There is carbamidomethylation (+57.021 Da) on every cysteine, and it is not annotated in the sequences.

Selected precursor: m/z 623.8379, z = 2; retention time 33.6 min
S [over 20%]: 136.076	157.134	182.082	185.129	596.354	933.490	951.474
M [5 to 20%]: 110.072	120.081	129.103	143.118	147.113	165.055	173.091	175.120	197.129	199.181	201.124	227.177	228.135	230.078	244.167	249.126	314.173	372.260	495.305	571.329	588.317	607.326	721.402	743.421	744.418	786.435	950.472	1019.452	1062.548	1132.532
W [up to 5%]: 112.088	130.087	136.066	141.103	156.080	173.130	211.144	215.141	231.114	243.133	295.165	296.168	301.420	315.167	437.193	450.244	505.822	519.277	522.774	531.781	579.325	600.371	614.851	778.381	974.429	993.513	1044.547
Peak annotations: 120.081 -> imm(F), 129.103 -> y1-H2O, 130.087 -> y1-NH3, 147.113 -> y1, 157.134 -> a2, 185.129 -> b2, 244.167 -> y2, 314.173 -> b3, 372.260 -> y3, 522.774 -> y9-H2O++, 531.781 -> y9++, 588.317 -> y10++, 600.371 -> y5, 786.435 -> y7, 1044.547 -> y9-H2O, 1062.548 -> y9
Call: AIEFGELDKPK
P(correct): 0.99
Modified residues: none
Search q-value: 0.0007
Organism: Danio rerio
Neutral mass: 1245.661 Da
Order taken from the database: G5-E6, L7-D8

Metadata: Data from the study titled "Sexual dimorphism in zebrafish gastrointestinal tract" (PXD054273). Species: Danio rerio. Digestion protease: trypsin. Precursors were fragmented using HCD; instrument: Q Exactive HF.